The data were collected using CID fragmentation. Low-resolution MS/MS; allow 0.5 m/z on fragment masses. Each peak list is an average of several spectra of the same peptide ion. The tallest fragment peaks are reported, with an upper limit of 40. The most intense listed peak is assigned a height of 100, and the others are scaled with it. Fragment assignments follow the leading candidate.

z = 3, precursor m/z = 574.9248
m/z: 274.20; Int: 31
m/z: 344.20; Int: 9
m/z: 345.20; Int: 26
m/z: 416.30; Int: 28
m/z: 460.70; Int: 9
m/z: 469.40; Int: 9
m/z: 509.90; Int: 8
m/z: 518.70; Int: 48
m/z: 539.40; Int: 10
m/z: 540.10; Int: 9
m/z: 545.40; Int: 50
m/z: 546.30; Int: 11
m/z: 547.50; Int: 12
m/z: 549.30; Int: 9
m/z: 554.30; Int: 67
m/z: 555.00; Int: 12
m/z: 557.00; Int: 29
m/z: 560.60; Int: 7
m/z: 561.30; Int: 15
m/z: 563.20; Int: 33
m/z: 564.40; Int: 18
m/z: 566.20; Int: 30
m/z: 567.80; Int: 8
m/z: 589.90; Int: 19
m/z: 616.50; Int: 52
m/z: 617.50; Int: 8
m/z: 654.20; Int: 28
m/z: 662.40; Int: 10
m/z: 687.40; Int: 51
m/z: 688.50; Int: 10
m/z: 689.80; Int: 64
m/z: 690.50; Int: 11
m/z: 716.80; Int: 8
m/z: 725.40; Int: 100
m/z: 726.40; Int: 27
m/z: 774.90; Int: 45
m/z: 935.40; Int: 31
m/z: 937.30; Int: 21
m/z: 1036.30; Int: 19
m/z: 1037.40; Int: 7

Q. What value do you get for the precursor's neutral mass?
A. That works out to 1721.753 Da: (m/z − 1.00728) × 3.

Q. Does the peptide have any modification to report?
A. The answer is yes: oxidation on M3.

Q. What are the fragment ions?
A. y2+ +VR (274.20), y3+ +A (345.20), y4+ +A (416.30), y5+ +E (545.40), y6+ +A (616.50), y7+ +A (687.40), y7++ (344.20), b5+ (549.30), b9+ (937.30), b9++ (469.40), b10+ +V (1036.30), b10++ (518.70), b11++ +A (554.30), b12++ +A (589.90), b13++ +E (654.20), b14++ +A (689.80), b15++ +A (725.40), b16++ +V (774.90), b10-H2O++ (509.90), y5+ isotope (546.30), y6+ isotope (617.50), b10+ isotope (1037.40)

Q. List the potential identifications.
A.
* AEM(ox)NSSDEGVAAEAAVR (prob. 0.99)

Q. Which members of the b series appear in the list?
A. b5, b9, b10, b11, b12, b13, b14, b15 and b16.

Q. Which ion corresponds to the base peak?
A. That peak, m/z 725.40, is b15++: the first 15 residues (AEMNSSDEGVAAEAA), charge 2+.

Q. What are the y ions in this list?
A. y2, y3, y4, y5, y6 and y7.